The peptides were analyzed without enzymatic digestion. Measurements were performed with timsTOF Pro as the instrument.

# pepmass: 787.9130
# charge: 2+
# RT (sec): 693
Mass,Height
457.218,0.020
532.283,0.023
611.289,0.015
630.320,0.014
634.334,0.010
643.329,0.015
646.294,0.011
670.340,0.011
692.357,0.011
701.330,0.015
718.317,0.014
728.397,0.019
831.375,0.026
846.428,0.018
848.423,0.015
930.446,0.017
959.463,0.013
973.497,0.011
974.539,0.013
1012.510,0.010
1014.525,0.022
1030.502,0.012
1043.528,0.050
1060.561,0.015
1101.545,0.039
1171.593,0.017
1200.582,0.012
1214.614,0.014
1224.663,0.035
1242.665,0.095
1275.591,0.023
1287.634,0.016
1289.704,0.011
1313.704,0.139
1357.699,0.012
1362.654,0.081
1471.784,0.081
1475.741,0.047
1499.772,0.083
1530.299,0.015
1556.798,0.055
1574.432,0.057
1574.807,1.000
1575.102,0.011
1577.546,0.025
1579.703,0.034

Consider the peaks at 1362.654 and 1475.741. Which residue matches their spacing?
Taking the difference yields 113.087, in agreement with leucine or isoleucine (L/I), residue mass 113.084.

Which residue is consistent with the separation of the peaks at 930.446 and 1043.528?
The observed gap, 113.082, agrees with the residue mass of leucine or isoleucine (L/I), 113.084.

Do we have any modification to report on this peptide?
No, none.

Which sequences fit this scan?
VLSGEDKSNIKAAWG - 0.99

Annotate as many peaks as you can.
m/z 457.22: b9-17^2
m/z 532.28: y5
m/z 930.45: b9
m/z 974.54: y9
m/z 1043.53: b10
m/z 1200.58: y11-18
m/z 1224.66: b12-18
m/z 1242.67: b12
m/z 1313.70: b13
m/z 1362.65: y13
m/z 1471.78: a14
m/z 1475.74: y14
m/z 1499.77: b14
m/z 1574.81: precursor